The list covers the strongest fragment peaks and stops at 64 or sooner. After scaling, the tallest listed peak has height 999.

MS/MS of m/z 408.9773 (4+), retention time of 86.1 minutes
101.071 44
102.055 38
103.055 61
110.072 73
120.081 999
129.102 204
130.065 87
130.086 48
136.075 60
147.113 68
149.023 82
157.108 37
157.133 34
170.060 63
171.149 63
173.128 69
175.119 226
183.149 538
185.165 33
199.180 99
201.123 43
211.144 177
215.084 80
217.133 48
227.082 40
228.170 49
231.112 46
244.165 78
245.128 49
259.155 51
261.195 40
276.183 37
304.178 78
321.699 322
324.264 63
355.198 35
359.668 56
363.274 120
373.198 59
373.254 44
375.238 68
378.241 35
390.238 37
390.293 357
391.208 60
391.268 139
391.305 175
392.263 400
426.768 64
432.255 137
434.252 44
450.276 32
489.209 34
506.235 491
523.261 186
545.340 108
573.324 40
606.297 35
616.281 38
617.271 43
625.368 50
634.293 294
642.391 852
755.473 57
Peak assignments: 101.071 Q immonium; 102.055 E immonium; 120.081 F immonium; 157.108 y1-H2O; 175.119 y1; 183.149 internal-PL-CO; 211.144 internal-PL; 217.133 internal-FP-CO; 245.128 internal-FP; 276.183 a2; 304.178 b2; 321.699 y5 2+; 373.198 b3-H2O; 378.241 y6 2+; 391.208 b3; 426.768 y7 2+; 432.255 y3; 489.209 b4-NH3; 506.235 b4; 545.340 y4; 606.297 a5; 616.281 b5-H2O; 617.271 b5-NH3; 625.368 y5-NH3; 634.293 b5; 642.391 y5; 755.473 y6
Possible identities:
#1 RFSDQFPLPLKER (confident, 99%)
PTMs: none; Precursor mass error: +1.1 ppm; Share of listed intensity explained: 60%; Measured neutral mass: 1631.880 Da; Order not shown by the fragments: R1-F2, K11-E12

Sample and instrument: Sample organism: Homo sapiens. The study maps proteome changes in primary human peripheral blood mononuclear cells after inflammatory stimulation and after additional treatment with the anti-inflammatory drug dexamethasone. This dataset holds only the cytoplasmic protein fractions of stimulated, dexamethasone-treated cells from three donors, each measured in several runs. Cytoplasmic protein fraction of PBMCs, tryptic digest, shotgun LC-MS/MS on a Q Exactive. Recorded for this sample: material: peripheral blood mononuclear cells; treatment: inflammatory stimulation plus dexamethasone; extract: cytoplasmic proteins. The digesting enzyme was trypsin. Fragmentation: HCD.